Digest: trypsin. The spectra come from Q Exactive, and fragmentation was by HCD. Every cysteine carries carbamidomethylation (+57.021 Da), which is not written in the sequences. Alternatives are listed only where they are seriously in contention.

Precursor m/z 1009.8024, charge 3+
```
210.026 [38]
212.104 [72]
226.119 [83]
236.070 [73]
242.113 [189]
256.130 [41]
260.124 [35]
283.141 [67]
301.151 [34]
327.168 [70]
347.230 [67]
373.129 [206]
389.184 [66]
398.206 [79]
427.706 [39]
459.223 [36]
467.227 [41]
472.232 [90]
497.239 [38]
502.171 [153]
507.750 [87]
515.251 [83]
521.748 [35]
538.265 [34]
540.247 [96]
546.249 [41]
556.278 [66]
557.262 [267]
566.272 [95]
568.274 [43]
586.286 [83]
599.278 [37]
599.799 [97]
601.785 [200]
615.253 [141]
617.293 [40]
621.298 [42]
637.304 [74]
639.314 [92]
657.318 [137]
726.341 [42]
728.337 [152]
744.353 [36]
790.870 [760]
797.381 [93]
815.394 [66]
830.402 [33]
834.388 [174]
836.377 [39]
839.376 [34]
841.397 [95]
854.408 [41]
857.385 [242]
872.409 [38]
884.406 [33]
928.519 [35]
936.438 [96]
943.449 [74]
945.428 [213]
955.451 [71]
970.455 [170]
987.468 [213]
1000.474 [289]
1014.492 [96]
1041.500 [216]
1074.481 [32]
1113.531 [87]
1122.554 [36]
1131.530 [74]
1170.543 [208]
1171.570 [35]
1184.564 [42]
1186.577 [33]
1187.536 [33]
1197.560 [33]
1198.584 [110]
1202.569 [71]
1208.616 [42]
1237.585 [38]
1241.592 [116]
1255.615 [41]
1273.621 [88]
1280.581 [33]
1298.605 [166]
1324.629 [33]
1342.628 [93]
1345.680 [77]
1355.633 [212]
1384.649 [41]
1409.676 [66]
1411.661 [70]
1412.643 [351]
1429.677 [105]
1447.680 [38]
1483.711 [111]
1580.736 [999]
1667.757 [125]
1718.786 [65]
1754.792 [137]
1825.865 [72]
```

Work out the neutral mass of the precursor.
That works out to 3026.385 Da: (m/z − 1.00728) × 3.

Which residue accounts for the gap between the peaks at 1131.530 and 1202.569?
Gap: 71.039 | Match: alanine (A) | Residue mass: 71.037

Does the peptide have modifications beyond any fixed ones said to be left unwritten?
No, none to report.

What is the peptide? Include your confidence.
#1 STAPSAAASASASAAASSPAGGGAEALELLEHCG (secure)

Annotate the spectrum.
236.070 (y2), 373.129 (y3), 502.171 (y4), 615.253 (y5), 728.337 (y6), 857.385 (y7), 970.455 (y8), 1041.500 (y9), 1170.543 (y10), 1241.592 (y11), 621.298 (y11++), 1298.605 (y12), 1355.633 (y13), 1412.643 (y14), 1483.711 (y15), 1580.736 (y16), 790.870 (y16++), 1667.757 (y17), 834.388 (y17++), 1754.792 (y18), 1825.865 (y19), 1384.649 (y31++), 260.124 (b3), 515.251 (b6), 586.286 (b7), 657.318 (b8), 744.353 (b9), 815.394 (b10), 1131.530 (b14), 1202.569 (b15), 1273.621 (b16), 1447.680 (b18), 839.376 (y7-H2O), 1280.581 (y12-H2O), 242.113 (b3-H2O), 497.239 (b6-H2O), 568.274 (b7-H2O), 639.314 (b8-H2O), 726.341 (b9-H2O), 797.381 (b10-H2O), 884.406 (b11-H2O), 955.451 (b12-H2O), 1113.531 (b14-H2O), 1184.564 (b15-H2O), 1255.615 (b16-H2O), 1342.628 (b17-H2O), 1429.677 (b18-H2O), 226.119 (internal-PAG), 256.130 (internal-APS), 283.141 (internal-PAGG), 301.151 (internal-SAAA), 327.168 (internal-APSA), 398.206 (internal-PSAAA)

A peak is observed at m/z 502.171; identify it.
Peak m/z 502.171 -> y4: the last 4 residues (EHCG), charge 1+.

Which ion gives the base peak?
The ion at m/z 1580.736 is y16, corresponding to the last 16 residues (PAGGGAEALELLEHCG), charge 1+.

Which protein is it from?
Transcription intermediary factor 1-beta (TRIM28, Q13263), residues 33 to 66.

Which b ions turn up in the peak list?
b3, b6, b7, b8, b9, b10, b14, b15, b16 and b18.